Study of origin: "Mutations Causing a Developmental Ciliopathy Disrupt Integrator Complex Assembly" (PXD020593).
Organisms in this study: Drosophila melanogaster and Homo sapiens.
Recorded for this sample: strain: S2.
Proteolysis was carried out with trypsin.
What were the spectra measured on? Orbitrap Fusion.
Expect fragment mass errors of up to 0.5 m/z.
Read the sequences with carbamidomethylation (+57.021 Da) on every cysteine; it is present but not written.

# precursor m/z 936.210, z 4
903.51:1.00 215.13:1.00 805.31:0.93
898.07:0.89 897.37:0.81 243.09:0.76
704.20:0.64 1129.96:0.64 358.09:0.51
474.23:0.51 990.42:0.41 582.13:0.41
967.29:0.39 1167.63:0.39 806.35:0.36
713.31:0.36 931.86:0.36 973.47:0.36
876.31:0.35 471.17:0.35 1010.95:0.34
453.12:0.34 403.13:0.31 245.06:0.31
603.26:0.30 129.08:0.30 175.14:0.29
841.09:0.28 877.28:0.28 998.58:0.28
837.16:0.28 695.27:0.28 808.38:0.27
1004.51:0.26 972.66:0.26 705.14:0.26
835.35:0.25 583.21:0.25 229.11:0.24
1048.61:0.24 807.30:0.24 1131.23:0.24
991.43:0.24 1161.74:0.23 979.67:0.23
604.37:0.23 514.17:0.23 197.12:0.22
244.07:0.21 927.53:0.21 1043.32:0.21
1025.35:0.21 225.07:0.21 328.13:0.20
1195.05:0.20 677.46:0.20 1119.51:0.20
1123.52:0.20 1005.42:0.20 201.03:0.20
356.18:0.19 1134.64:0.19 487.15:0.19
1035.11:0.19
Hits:
- ELLDELIAEAEKPDQEKDIVQSEENATTEALDR 99%
Molecular formula: C157H257N41O64
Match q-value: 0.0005
Protein's organism: Drosophila melanogaster
Neutral mass: 3740.811 Da
Labelled peaks:
* 903.51 = b16-H2O²⁺
* 215.13 = a2
* 805.31 = y7
* 897.37 = b8
* 243.09 = b2
* 704.20 = y6
* 474.23 = y4
* 990.42 = y9
* 806.35 = y7+i
* 713.31 = b6
* 931.86 = precursor-H2O⁴⁺
* 876.31 = y8
* 471.17 = b4
* 403.13 = y3
* 603.26 = y5
* 175.14 = y1
* 695.27 = b6-H2O
* 808.38 = b7-H2O
* 705.14 = y6+i
* 1131.23 = b20-H2O²⁺
* 991.43 = y9+i
* 225.07 = b2-H2O
* 328.13 = a3
* 1195.05 = b21-H2O²⁺ or y21²⁺
* 1119.51 = y10
* 356.18 = b3